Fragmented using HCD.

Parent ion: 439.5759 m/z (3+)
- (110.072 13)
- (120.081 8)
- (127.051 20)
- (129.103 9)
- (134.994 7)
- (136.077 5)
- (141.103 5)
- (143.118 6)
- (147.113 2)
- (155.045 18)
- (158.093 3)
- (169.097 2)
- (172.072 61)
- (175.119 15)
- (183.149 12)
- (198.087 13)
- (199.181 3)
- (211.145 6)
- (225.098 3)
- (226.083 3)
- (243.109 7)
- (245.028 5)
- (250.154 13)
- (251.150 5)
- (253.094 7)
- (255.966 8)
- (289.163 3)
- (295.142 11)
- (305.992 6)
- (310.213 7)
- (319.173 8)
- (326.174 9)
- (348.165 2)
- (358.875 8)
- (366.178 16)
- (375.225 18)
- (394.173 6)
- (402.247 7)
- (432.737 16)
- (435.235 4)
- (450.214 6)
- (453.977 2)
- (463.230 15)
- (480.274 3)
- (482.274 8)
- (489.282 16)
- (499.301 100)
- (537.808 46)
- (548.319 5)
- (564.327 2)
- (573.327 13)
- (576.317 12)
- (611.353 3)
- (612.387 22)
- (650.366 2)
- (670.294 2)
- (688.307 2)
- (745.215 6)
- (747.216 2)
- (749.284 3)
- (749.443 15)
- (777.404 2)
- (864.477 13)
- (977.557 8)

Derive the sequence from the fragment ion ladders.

The neutral mass calculated from the precursor m/z 439.5759 and charge 3+ is 1315.706 Da.

Beginning at water plus a proton (19.018), read the y ions from the C-terminus:
y1 175.119: +156.101 = R
y2 289.163: +114.044 = N
y3 402.247: +113.084 = L/I
y4 499.301: +97.054 = P
y5 612.387: +113.086 = L/I
y6 749.443: +137.056 = H
y7 864.477: +115.034 = D
y8 977.557: +113.080 = L/I
Remaining mass between the last y ion and MH+: 339.16 = a gap (residues unknown)

b series, N-terminal residue first, counted from a proton (1.007):
b2 172.072: +171.065 = a gap that fits G + N (order open)
b3 243.109: +71.037 = A

b 243.109 plus y 977.557 differs from the neutral mass plus two protons by 97.05 = P

Result: <171.065>APLDHLPLNR, incomplete where a mass is shown. Leu and Ile weigh the same, so both are written L.

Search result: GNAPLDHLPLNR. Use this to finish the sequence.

GN accounts for the 171.065 gap (calc. 171.064).
The peptide's calculated mass is 1315.700 Da.

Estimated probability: 99%
Interpreted peaks:
imm. H	110.072
internal-AP-28	141.103
b2-17	155.045
y1-17	158.093
internal-AP	169.097
b2	172.072
y1	175.119
internal-PL-28	183.149
internal-PL	211.145
b3-18	225.098
b3-17	226.083
b3	243.109
y4^2	250.154
internal-HL	251.150
internal-DH	253.094
y2	289.163
internal-PLD	326.174
y9^3	358.875
internal-LDH	366.178
y6^2	375.225
y3	402.247
y7^2	432.737
b5-18	435.235
internal-PLDH	463.230
y8-18^2	480.274
y4-17	482.274
y8^2	489.282
y4	499.301
y9^2	537.808
y10-18^2	564.327
y10^2	573.327
internal-PLDHL	576.317
y5	612.387
b7-17	688.307
y6	749.443
y7	864.477
y8	977.557